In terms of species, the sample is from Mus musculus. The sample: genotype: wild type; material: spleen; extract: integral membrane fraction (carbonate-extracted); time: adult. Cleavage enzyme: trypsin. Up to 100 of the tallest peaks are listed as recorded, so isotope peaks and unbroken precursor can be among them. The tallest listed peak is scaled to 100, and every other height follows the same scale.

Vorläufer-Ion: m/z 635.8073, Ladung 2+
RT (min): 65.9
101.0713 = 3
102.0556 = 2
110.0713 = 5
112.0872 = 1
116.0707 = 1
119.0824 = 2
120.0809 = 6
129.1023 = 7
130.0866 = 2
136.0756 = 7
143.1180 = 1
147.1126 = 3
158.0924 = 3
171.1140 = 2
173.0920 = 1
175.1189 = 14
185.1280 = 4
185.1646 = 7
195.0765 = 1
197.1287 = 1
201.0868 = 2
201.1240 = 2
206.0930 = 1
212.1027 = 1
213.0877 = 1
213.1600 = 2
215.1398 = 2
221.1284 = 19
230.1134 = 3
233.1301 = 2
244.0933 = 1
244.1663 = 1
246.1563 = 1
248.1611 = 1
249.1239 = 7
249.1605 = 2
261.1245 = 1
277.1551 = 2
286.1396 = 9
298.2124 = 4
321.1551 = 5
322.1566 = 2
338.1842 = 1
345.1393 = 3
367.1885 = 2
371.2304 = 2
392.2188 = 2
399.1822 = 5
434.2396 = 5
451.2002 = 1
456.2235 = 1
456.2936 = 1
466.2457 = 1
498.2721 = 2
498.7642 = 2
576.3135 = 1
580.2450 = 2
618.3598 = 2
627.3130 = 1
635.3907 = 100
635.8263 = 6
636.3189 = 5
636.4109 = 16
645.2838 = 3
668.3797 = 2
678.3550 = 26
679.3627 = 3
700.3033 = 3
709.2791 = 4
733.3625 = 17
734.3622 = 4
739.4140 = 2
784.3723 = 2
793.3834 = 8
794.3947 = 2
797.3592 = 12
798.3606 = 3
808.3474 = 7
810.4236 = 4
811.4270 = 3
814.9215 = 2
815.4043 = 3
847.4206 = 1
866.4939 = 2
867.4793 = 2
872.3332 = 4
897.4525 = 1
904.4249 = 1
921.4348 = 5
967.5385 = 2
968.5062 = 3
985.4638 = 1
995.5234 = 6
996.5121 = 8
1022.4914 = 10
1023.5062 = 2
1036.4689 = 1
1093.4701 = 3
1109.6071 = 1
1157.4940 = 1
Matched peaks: 678.36 y6, 221.13 a2, 175.12 y1, 1022.49 y9, 793.38 y7, 249.12 b2, 136.08 imm Y, 120.08 imm F, 921.43 y8, 101.07 imm Q, 679.36 y6 13C, 345.14 TQD internal, 158.09 y1-NH3, 246.16 y2, 904.42 y8-NH3, 112.09 imm R-NH3
Likeliest peptide: TFTQDPTAYAR
Estimated confidence: 99%
Monoisotopic mass: 1269.5990 Da | Precursor error: +0.9 ppm | Backbone bonds with an ion: 6 of 10 | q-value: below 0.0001 | Protein's organism: Mus musculus | Residues the ladder does not order: T1-F2, P6-Y9